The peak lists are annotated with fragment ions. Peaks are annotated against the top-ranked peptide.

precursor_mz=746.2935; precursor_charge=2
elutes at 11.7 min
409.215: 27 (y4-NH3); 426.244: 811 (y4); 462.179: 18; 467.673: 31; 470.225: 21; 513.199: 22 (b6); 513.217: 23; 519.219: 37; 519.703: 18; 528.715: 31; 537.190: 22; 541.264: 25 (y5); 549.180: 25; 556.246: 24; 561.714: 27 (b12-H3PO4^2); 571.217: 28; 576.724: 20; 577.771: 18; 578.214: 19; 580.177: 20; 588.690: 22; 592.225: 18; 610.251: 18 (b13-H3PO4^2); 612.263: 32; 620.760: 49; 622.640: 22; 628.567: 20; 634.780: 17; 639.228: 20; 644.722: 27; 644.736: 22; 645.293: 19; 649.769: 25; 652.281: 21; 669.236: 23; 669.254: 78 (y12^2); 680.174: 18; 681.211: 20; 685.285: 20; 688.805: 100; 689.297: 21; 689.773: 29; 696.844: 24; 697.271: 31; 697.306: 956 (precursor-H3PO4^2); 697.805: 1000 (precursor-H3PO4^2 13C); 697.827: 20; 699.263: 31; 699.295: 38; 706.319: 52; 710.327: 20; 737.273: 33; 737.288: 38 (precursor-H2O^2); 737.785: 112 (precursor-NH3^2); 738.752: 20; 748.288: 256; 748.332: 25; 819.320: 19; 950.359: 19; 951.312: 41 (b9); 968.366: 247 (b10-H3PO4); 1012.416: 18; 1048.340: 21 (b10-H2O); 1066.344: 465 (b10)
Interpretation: GPEGDGS[Phospho]RDDPGPR 0.90
PTMs: phosphorylation on S7
Calculated monoisotopic mass: 1490.5787 Da
Share of listed intensity explained: 72%
Backbone bonds with an ion: 4 of 13
Protein: Isoform 2 of Ubiquitin carboxyl-terminal hydrolase 19 (USP19, O94966-2)
Residues: 262-275
Measured neutral mass: 1490.572 Da

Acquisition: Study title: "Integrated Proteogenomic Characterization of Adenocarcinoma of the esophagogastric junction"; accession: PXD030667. The sample was prepared from Homo sapiens. Digested with trypsin. Instrument of acquisition: autoflex.